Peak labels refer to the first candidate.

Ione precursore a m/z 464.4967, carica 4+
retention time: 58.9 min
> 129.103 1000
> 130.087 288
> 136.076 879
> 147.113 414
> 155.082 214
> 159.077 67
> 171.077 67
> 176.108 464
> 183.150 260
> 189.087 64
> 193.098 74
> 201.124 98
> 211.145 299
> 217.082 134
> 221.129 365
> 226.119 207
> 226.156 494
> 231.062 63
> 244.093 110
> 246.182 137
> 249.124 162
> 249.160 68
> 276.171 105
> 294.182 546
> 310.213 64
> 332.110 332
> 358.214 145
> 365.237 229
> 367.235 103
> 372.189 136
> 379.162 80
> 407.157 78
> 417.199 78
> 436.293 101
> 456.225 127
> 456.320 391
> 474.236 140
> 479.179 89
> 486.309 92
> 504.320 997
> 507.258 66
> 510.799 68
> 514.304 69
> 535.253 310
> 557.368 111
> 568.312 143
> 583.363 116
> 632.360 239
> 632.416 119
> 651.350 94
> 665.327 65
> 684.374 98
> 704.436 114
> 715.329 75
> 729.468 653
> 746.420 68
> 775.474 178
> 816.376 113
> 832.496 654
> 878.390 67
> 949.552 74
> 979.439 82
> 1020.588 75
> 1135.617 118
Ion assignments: 147.11 y1 +K | 294.18 y2 +F | 504.32 y4 +PI | 632.42 y5 +K | 729.47 y6 +P | 365.24 y6^2+ | 949.55 y8 +GY | 1020.59 y9 +A | 510.80 y9^2+ | 1135.62 y10 +D | 568.31 y10^2+ | 632.36 y11^2+ +K | 746.42 y13^2+ +DI | 249.12 b2 +FT | 479.18 b4 +N(deam)D | 129.10 y1-H2O | 130.09 y1-NH3 | 276.17 y2-H2O | 486.31 y4-H2O | 221.13 a2 | 183.15 int PI-CO | 189.09 int TN(deam)-CO | 211.15 int PI | 217.08 int TN(deam) | 226.16 int PK | 231.06 int N(deam)D | 244.09 int DAG | 332.11 int TN(deam)D | 358.21 int PIF | 372.19 int KDAG | 407.16 int DAGY | 436.29 int PKPI | 583.36 int PKPIF | 136.08 imm. Y
Best hit: FTN(deam)DIKDAGYPKPIFK
How sure: 0.98
Mods: deamidation on N3; Molecular formula: C88H131N19O25; Mass error: +0.7 ppm; Intensity explained: 67%; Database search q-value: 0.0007; Source protein: Proteoglycan 4 (PRG4, Q92954); Protein positions: 1219-1234; Residues the ladder does not order: F1-T2, G9-Y10, P13-I14

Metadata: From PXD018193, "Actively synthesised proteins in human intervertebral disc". Source species: Homo sapiens. Disc explants cultured 7 days in hypoxia with Arg6/Lys4 SILAC medium; pulverised, GuHCl extraction, ethanol precipitation, TCEP/iodoacetamide, Trypsin/LysC digestion; nanoLC C18 50 cm, Orbitrap Fusion Lumos positive DDA HCD. Experimental condition: material: nucleus pulposus; treatment: ex vivo explant culture with heavy arginine and lysine in hypoxia (1% oxygen); time: 7 days; medium: arginine- and lysine-free alpha-MEM with 10% dialysed FBS, Arg6 and Lys4. For digestion, trypsin was used. Fragmentation was carried out by HCD, with Orbitrap Fusion Lumos as the instrument.